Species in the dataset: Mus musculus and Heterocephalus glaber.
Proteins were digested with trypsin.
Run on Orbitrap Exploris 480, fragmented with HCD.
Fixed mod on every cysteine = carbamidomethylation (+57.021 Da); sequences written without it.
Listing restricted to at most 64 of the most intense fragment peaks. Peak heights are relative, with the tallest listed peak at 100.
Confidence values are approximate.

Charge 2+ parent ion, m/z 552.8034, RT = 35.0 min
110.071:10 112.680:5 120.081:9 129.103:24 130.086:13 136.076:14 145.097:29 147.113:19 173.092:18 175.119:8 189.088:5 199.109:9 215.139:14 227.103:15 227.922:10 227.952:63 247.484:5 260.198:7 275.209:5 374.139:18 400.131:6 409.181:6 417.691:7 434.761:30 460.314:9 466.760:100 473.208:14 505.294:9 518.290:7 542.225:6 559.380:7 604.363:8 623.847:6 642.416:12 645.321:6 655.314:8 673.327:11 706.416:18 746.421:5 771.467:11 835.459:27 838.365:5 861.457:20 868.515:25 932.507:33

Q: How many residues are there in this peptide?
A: It contains 10 residues.

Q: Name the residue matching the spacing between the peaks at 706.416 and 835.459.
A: The spacing of 129.043 matches glutamate (E), whose residue mass is 129.043.

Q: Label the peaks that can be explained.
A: {"147.113": "y1", "260.198": "y2", "460.314": "y4", "559.380": "y5", "706.416": "y6", "835.459": "y7", "932.507": "y8", "466.760": "y8^2", "173.092": "b2", "129.103": "y1-H2O", "130.086": "y1-NH3", "642.416": "y6-CH4SO", "771.467": "y7-CH4SO", "868.515": "y8-CH4SO", "434.761": "y8-CH4SO^2", "145.097": "a2", "199.109": "int TP", "227.103": "int PE", "374.139": "int PEM(+15.99)", "473.208": "int PEM(+15.99)V", "673.327": "int PEM(+15.99)VSL"}

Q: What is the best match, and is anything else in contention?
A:
  ATPEM(+15.99)VSLLK, very high